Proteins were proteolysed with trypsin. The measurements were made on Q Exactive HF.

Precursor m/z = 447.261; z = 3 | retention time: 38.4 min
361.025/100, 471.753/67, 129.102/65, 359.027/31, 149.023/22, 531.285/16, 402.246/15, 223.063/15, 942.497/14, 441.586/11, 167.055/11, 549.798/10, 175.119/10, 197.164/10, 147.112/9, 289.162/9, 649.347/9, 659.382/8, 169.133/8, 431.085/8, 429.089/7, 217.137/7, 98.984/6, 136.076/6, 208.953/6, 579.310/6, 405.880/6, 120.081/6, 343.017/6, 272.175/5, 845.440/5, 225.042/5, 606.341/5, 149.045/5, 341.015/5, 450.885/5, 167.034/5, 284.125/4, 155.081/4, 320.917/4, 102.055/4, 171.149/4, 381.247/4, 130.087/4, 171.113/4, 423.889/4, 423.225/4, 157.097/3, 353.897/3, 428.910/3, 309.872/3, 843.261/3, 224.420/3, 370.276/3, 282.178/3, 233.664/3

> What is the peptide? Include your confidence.
KIGVPGEKELGGR (prob. 99%)

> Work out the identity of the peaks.
175.119,y(1)
289.162,y(3)
402.246,y(4)
531.285,y(5)
659.382,y(6)
845.440,y(8)
423.225,y(8)²⁺
942.497,y(9)
471.753,y(9)²⁺
549.798,y(11)²⁺
606.341,y(12)²⁺
282.178,b(3)-NH3
381.247,b(4)-NH3
441.586,precursor-NH3³⁺
284.125,PGE internal
102.055,immonium E

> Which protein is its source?
Thioredoxin reductase (BATR1942_15300, A0ABM5M1P7), residues 118 to 130.

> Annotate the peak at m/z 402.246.
m/z 402.246 corresponds to y(4), i.e. the last 4 residues (LGGR), charge 1+.